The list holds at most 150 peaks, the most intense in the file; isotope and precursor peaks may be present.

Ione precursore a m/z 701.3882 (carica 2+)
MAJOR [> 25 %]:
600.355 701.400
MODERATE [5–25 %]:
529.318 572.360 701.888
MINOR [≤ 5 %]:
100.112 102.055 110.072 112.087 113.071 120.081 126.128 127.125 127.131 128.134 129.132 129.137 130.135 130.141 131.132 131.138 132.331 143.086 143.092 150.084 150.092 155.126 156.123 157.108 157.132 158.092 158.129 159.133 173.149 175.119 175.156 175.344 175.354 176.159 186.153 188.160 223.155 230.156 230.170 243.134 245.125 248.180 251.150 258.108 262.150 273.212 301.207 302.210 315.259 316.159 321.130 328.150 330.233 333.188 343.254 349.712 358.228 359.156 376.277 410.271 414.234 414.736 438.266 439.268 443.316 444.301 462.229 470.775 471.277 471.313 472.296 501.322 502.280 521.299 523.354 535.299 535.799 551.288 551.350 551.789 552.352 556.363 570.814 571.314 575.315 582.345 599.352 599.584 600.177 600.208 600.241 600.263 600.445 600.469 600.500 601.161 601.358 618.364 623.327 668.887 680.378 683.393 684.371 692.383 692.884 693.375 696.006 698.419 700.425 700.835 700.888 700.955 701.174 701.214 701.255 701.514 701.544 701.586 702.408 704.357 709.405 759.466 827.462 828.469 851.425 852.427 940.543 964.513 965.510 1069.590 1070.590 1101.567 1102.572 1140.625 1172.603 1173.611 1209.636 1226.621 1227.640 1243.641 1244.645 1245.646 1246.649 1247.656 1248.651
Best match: [TMT6plex]-AHLFELEASR
Confidence in the match: 0.90
Modified residues: a TMT 6/10/11-plex tag on the N-terminus
Elemental formula: C60[13C]4H101N16[15N]O18
Calculated mass: 1400.7615 Da
Intensity explained: 15%
Cleavages seen: 9 of 9
From protein: HlyD family efflux transporter periplasmic adaptor subunit (DQK91_13225, A0A6P1ZES9)
Order not fixed by the main ion series: none
Ions assigned: [(230.170, "intact tag"), (130.141, "tag reporter"), (126.128, "tag reporter"), (129.132, "tag reporter"), (127.125, "tag reporter"), (130.135, "tag reporter"), (131.138, "tag reporter"), (128.134, "tag reporter"), (301.207, "b1"), (333.188, "y3"), (175.119, "y1"), (438.266, "b2"), (851.425, "y7"), (414.234, "b5^2+"), (273.212, "a1"), (551.350, "b3"), (1101.567, "y9"), (575.315, "y5"), (827.462, "b5"), (692.383, "p-H2O^2+"), (964.513, "y8"), (535.299, "b7^2+"), (692.884, "p-H2O^2+ iso1"), (110.072, "H immonium"), (698.419, "b4"), (1102.572, "y9 iso1"), (470.775, "b6^2+"), (1069.590, "b7"), (158.092, "y1-NH3"), (551.288, "y9^2+"), (410.271, "a2"), (570.814, "b8^2+"), (965.510, "y8 iso1"), (828.469, "b5 iso1"), (245.125, "y2-NH3"), (316.159, "y3-NH3"), (852.427, "y7 iso1"), (940.543, "b6"), (120.081, "F immonium"), (112.087, "R-NH3 immonium"), (704.357, "y6"), (1070.590, "b7 iso1"), (262.150, "y2"), (535.799, "b7^2+ iso1"), (414.736, "b5^2+ iso1"), (551.789, "y9^2+ iso1"), (129.137, "tag reporter"), (439.268, "b2 iso1"), (523.354, "a3"), (102.055, "E immonium"), (552.352, "b3 iso1"), (157.108, "y1-H2O"), (127.131, "tag reporter"), (462.229, "y4"), (471.277, "b6^2+ iso1"), (1140.625, "b8"), (571.314, "b8^2+ iso1"), (131.132, "tag reporter"), (302.210, "b1 iso1"), (1209.636, "b9-H2O")]

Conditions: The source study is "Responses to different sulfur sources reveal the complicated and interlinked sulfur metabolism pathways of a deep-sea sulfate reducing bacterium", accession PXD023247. The sample derives from Oceanidesulfovibrio marinus. Recorded for this sample: run type: fraction series; strain: CS1; material: cells. Protein cleavage by trypsin. Recorded with HCD fragmentation (instrument: Q Exactive Plus).